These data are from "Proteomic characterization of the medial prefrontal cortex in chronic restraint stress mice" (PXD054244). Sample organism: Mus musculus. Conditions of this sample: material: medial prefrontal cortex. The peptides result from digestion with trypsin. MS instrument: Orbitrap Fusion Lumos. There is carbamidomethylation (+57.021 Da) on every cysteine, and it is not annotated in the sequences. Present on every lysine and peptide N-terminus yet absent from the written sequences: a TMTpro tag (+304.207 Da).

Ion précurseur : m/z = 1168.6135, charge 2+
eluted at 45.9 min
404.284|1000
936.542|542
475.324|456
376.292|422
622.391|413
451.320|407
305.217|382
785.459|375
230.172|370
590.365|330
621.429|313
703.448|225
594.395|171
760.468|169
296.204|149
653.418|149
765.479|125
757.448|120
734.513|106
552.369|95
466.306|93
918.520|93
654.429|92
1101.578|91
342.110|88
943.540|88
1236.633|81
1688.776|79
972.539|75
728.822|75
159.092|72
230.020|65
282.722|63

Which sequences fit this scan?
VAFYWEGNEPGETTK
Est. probability: 99%
Not ruled out: n/a

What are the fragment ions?
- 159.09: imm. W
- 305.22: cleaved tag
- 376.29: a1
- 404.28: b1
- 451.32: y1
- 475.32: b2
- 552.37: y2
- 594.40: a3
- 622.39: b3
- 653.42: y3
- 785.46: b4
- 918.52: y6-18
- 936.54: y6
- 1236.63: y9